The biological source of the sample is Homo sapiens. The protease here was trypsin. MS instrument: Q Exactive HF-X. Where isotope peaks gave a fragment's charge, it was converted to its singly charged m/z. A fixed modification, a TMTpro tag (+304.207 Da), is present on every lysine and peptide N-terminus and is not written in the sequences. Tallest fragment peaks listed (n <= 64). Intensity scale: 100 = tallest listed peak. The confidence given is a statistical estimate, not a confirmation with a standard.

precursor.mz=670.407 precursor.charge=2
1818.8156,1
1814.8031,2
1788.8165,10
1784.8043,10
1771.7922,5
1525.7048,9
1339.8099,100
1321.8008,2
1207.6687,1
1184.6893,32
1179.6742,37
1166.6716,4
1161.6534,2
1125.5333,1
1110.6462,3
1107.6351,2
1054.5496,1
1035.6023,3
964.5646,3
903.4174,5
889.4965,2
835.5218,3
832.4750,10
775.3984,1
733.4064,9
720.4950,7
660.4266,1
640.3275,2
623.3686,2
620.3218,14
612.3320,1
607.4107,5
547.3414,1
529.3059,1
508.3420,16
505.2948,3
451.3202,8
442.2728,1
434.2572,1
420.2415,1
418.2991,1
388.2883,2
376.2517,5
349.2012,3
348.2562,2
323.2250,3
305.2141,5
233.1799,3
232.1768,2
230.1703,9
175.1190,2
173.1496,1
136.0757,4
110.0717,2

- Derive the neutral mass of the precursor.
  The neutral mass is 1338.799 Da, from (m/z − 1.00728) × 2.

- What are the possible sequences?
  #1 AEDLVGK (very high)

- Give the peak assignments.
  m/z 305.2141: tag ion
m/z 348.2562: a1
m/z 376.2517: b1
m/z 451.3202: y1
m/z 505.2948: b2
m/z 508.3420: y2
m/z 607.4107: y3
m/z 620.3218: b3
m/z 720.4950: y4
m/z 733.4064: b4
m/z 832.4750: b5
m/z 835.5218: y5
m/z 889.4965: b6
m/z 964.5646: y6
m/z 1339.8099: parent

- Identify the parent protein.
  Complement C3 (C3, P01024), residues 316 to 322 (not unique: other genes encoding it, 1).

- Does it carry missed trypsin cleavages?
  Zero missed sites.

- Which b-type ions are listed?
  b1, b2, b3, b4, b5 and b6.